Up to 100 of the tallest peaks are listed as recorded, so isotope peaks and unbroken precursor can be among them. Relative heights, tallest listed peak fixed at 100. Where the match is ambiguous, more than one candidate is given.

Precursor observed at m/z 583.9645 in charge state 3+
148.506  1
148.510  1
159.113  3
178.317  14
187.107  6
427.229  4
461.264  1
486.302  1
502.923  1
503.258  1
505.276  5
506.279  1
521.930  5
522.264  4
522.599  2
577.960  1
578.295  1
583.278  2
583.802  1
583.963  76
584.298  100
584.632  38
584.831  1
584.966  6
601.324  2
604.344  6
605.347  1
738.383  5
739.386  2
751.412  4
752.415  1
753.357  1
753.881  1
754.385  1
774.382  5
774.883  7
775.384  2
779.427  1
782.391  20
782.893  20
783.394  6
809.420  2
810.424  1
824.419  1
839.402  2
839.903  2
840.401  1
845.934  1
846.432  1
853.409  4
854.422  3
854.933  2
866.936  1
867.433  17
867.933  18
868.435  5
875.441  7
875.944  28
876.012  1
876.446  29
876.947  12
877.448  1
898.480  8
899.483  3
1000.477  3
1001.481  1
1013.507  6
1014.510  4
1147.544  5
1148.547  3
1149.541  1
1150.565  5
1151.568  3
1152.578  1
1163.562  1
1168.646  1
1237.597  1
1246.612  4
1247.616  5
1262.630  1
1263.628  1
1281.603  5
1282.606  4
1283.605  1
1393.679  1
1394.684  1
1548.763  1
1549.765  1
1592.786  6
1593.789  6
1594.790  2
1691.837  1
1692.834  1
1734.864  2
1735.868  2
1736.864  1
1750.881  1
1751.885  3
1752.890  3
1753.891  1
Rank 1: SVGPFVFFDHMLPTR - 99%
PTMs: none
Theoretical neutral mass: 1748.8708 Da
Precursor error: +0.5 ppm
Intensity explained: 72%
Bond coverage: 11 of 14
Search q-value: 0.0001
Measured neutral mass: 1748.872 Da
Peak identities: [(159.11, "a2+"), (187.11, "b2+"), (486.30, "y4+"), (502.92, "y12+++"), (503.26, "y12+++ isotope"), (505.28, "c5+"), (506.28, "c5+ isotope"), (521.93, "y13+++"), (522.26, "y13+++ isotope"), (522.60, "y13+++ 2nd isotope"), (577.96, "p-H2O+++"), (578.30, "p-H2O+++ isotope"), (583.96, "p+++"), (584.30, "p+++ isotope"), (584.63, "p+++ 2nd isotope"), (584.97, "p+++ 3rd isotope"), (601.32, "z5+"), (604.34, "c6+"), (605.35, "c6+ isotope"), (738.38, "z6+"), (739.39, "z6+H+"), (751.41, "c7+"), (752.42, "c7+ isotope"), (753.36, "int(PFVFFD)"), (753.88, "y12++"), (754.39, "y12++ isotope"), (774.38, "z13++"), (774.88, "z13++ isotope"), (775.38, "z13++ 2nd isotope"), (782.39, "y13++"), (782.89, "y13++ isotope"), (783.39, "y13++ 2nd isotope"), (854.42, "z7+H+"), (875.44, "p++"), (898.48, "c8+"), (899.48, "c8+ isotope"), (1000.48, "z8+"), (1001.48, "z8+H+"), (1013.51, "c9+"), (1014.51, "c9+ isotope"), (1147.54, "z9+"), (1148.55, "z9+H+"), (1149.54, "z9+H+ isotope"), (1150.57, "c10+"), (1151.57, "c10+ isotope"), (1152.58, "c10+ 2nd isotope"), (1163.56, "y9+"), (1246.61, "z10+"), (1247.62, "z10+H+"), (1262.63, "y10+"), (1263.63, "y10+ isotope"), (1281.60, "c11+"), (1282.61, "c11+ isotope"), (1283.61, "c11+ 2nd isotope"), (1393.68, "z11+"), (1394.68, "z11+H+"), (1548.76, "z13+H+"), (1549.77, "z13+H+ isotope"), (1592.79, "c14+"), (1593.79, "c14+ isotope"), (1594.79, "c14+ 2nd isotope")]

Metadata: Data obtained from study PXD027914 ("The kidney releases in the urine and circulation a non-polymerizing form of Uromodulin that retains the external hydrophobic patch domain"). Experimental condition: organism: Homo sapiens; method: Orbitrap Fusion Lumos, trypsin digest, EThcD. Digestion: trypsin. Fragmentation was carried out by EThcD.